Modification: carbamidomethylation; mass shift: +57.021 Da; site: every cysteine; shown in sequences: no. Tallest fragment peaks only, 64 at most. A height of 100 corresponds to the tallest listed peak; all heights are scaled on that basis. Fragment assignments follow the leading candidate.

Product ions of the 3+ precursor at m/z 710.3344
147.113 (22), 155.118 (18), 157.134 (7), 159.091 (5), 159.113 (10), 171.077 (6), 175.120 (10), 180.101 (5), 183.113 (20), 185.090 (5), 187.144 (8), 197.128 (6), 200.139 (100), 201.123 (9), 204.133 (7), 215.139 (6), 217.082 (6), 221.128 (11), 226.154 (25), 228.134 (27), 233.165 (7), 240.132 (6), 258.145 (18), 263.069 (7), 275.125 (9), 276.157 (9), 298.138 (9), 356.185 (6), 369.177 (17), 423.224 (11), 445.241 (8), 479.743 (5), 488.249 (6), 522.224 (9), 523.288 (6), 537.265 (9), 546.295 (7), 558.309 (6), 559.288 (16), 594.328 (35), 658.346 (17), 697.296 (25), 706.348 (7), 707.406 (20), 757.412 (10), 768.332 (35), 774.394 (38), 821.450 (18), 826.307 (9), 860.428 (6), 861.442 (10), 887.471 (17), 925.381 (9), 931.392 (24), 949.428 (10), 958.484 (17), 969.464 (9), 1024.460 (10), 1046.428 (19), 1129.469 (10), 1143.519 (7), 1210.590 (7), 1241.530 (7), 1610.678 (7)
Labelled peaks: y1 +K (147.11); y2 +E (276.16); y3 +F (423.22); y4 +N (537.27); y5 +C (697.30); y6 +A (768.33); y7 +Y (931.39); y8 +D (1046.43); b2 +NL (228.13); y2-H2O (258.15); b8-H2O (821.45); a2 (200.14)
Peptide: NLTKPVDALMDYACNFEK 0.90
Mods: only the fixed ones | Theoretical neutral mass: 2127.9969 Da | Precursor error: -7.3 ppm | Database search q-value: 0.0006 | Species: Dreissena polymorpha | Stretches of unproven order: N1-L2, T3-M10

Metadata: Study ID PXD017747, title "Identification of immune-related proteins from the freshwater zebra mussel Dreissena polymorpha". The sample comes from Dreissena polymorpha. The enzyme used for digestion was trypsin. Spectra were acquired on Q Exactive HF.